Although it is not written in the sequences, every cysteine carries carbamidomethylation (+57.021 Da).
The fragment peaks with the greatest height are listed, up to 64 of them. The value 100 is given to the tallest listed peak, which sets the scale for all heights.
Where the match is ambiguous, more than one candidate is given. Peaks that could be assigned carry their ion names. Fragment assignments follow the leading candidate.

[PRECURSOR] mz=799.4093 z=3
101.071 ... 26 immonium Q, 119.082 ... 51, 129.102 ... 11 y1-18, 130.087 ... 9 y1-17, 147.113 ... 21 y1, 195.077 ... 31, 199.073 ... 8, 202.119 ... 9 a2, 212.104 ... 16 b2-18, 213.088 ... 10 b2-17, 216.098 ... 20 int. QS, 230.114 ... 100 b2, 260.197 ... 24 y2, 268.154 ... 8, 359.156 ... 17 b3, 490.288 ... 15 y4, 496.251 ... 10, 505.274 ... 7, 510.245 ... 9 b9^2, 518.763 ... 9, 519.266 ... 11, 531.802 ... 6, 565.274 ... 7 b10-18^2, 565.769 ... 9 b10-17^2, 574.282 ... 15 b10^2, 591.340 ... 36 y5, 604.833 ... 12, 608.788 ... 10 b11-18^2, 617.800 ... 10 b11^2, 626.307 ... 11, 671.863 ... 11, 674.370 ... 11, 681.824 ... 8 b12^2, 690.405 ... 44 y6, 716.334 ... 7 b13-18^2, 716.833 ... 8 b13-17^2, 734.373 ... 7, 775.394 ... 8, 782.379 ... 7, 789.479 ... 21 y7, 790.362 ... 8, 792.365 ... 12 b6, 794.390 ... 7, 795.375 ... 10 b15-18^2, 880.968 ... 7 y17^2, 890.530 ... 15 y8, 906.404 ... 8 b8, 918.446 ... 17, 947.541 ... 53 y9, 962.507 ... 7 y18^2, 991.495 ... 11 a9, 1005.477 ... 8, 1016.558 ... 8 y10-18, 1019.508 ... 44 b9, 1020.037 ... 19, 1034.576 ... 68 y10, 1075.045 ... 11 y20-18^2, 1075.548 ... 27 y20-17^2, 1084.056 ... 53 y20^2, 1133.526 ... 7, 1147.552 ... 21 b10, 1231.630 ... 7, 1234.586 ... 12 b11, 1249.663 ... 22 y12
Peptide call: TQENYRGGLQSQSGTVVTTEIK [0.99]
Modifications: none
Chemical formula: C100H166N30O38
Calculated mass: 2395.1979 Da
Mass error: +3.4 ppm
Explained intensity: 75%

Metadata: The sample comes from Homo sapiens. Experimental condition: material: colorectal tissue, microdissected cells (FFPE); clinical group: adenoma. Protein cleavage by trypsin. Frag. method: HCD.